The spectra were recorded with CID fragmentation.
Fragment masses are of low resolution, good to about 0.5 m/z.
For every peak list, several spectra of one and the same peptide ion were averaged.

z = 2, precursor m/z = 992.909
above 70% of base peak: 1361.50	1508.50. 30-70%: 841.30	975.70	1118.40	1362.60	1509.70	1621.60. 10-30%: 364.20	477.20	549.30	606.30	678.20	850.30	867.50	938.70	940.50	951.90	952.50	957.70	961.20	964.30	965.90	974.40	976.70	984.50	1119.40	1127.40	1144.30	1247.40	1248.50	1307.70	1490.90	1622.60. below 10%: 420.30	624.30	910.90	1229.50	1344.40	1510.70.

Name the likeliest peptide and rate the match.
- M[+15.9949]SEIFNENYYEEDSAK | 0.99

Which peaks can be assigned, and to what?
420.30	y4
549.30	y5
678.20	y6
841.30	y7
1118.40	y9
1247.40	y10
1361.50	y11
1508.50	y12
1621.60	y13
364.20	b3
477.20	b4
624.30	b5
867.50	b7
1144.30	b9
1307.70	b10
1229.50	y10-H2O
1344.40	y11-NH3
606.30	b5-H2O
850.30	b7-NH3
964.30	b8-NH3
1127.40	b9-NH3
1119.40	y9 isotope
1248.50	y10 isotope
1362.60	y11 isotope
1509.70	y12 isotope
1622.60	y13 isotope

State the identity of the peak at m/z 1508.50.
m/z: 1508.50 | Ion: y12 | Description: the last 12 residues (FNENYYEEDSAK), charge 1+

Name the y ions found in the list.
y4, y5, y6, y7, y9, y10, y11, y12 and y13.

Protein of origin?
Protein kri1 (kri1, Q09799), residues 441 to 456.

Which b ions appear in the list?
b3, b4, b5, b7, b9 and b10.